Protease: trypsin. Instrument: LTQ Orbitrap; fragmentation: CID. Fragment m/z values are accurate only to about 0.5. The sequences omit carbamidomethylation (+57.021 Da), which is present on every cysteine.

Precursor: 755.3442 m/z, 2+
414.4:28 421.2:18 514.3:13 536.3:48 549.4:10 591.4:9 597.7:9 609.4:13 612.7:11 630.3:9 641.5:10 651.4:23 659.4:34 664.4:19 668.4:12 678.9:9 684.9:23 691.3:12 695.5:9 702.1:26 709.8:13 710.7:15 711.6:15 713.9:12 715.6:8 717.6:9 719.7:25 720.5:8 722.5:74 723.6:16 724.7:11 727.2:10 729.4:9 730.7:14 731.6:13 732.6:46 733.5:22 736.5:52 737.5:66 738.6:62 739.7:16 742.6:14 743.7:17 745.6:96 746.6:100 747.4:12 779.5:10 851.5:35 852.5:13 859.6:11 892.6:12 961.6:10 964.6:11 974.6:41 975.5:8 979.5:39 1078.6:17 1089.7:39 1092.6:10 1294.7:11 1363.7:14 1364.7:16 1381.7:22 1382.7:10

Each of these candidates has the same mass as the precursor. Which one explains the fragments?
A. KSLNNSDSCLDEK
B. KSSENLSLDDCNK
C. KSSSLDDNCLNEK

B (KSSENLSLDDCNK).

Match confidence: almost certain
Marked peaks:
414.4: b(4)-H2O
421.2: y(3)
536.3: y(4)
641.5: b(6)-H2O
651.4: y(5)
659.4: b(6)
691.3: y(12)²⁺
729.4: b(7)-NH3
746.6: prec-H2O²⁺
851.5: y(7)
852.5: y(7) iso1
859.6: b(8)
964.6: y(8)
974.6: b(9)
975.5: b(9) iso1
1078.6: y(9)
1089.7: b(10)
1294.7: y(11)
1363.7: b(12)
1381.7: y(12)
1382.7: y(12) iso1